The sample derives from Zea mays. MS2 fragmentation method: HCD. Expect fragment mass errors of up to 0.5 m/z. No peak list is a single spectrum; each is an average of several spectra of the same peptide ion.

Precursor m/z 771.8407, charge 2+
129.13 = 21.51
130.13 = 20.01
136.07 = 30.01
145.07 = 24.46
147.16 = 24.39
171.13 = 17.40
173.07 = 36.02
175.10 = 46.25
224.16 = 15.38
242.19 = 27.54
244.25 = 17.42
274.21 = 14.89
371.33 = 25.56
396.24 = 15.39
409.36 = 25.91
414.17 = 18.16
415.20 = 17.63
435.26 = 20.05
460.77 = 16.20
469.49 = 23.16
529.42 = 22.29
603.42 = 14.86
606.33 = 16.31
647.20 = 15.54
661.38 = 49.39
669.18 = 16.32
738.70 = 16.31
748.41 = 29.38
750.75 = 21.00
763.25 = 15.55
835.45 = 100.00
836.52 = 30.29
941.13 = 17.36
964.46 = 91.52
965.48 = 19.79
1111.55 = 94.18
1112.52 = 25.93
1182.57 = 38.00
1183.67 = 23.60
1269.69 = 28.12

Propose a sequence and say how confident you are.
TATSAFESSPEMER
Conf.: very high, 99%
Other contenders: -

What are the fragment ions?
y_1 +R = 175.10; y_3 +ME = 435.26; y_5 +PE = 661.38; y_6 +S = 748.41; y_7 +S = 835.45; y_8 +E = 964.46; y_9 +F = 1111.55; y_10 +A = 1182.57; y_11 +S = 1269.69; b_2 +TA = 173.07; b_3 +T = 274.21; y_7-H2O^2 = 409.36; b_5-H2O = 414.17; a_2 = 145.07; y_7+i = 836.52; y_8+i = 965.48; y_9+i = 1112.52; y_10+i = 1183.67

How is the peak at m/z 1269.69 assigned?
The ion y_11 accounts for m/z 1269.69: the last 11 residues (SAFESSPEMER), charge 1+.

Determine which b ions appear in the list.
b2 and b3.

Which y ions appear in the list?
y1, y3, y5, y6, y7, y8, y9, y10 and y11.